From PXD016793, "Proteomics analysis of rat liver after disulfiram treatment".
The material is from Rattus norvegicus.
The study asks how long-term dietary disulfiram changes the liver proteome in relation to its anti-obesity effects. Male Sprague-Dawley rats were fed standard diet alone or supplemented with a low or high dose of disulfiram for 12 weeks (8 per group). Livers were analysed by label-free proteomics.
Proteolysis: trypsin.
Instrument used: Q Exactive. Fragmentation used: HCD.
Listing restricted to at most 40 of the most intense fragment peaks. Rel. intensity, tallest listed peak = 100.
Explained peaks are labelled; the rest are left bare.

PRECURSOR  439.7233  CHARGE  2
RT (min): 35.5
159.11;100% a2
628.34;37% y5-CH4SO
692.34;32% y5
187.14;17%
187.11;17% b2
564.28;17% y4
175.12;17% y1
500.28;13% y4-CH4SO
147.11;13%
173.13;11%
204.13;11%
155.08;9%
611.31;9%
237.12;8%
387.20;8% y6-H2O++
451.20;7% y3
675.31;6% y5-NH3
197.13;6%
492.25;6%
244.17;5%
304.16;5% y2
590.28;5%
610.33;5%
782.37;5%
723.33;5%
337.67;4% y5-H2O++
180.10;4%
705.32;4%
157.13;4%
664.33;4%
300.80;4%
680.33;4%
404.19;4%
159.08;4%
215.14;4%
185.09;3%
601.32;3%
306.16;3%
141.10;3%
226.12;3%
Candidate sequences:
1) SVQLM[Oxidation]ER (firm)
PTMs: oxidation on M5
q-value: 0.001
Protein match: Complement C3 (C3, P01026)
Position in protein: 671-677
Organism: Rattus norvegicus
Precursor neutral mass: 877.432 Da